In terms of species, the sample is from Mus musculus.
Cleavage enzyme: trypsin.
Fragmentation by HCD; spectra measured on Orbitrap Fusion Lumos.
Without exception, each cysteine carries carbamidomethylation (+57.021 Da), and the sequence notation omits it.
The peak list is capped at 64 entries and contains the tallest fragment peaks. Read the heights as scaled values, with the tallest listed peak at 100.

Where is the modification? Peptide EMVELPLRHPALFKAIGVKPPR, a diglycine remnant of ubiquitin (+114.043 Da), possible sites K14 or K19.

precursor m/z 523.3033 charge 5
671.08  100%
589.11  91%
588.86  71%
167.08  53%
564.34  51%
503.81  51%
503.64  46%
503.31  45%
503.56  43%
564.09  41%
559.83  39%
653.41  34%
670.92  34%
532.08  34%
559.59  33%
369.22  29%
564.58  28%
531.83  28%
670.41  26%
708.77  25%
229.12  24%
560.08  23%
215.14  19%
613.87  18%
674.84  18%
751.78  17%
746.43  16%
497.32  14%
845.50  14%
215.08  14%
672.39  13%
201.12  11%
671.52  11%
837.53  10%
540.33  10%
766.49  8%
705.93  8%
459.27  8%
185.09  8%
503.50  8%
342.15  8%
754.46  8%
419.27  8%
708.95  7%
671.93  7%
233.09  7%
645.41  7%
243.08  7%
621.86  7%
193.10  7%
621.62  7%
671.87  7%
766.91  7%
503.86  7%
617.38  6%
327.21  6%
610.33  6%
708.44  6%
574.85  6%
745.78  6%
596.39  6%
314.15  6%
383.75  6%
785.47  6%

The site turns out to be K14: EMVELPLRHPALFK[+114.0429]AIGVKPPR. The assignment to K14 agrees with y_4 at 497.32, y_6 at 653.41 and y_8 at 837.53, while the assignment to K19 does not.

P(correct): 99%
Fragment annotation: 369.22 y_3, 497.32 y_4, 596.39 y_5, 653.41 y_6, 327.21 y_6++, 766.49 y_7, 383.75 y_7++, 837.53 y_8, 419.27 y_8++, 540.33 y_9++, 613.87 y_10++, 670.41 y_11++, 705.93 y_12++, 754.46 y_13++, 503.31 y_13+++, 671.08 y_17+++, 708.77 y_18+++, 751.78 y_19+++, 531.83 y_9-NH3++, 243.08 b_2-H2O, 342.15 b_3-H2O, 233.09 a_2, 672.39 int. PLRHPA, 503.64 y_13+++ isotope, 670.92 y_11++ isotope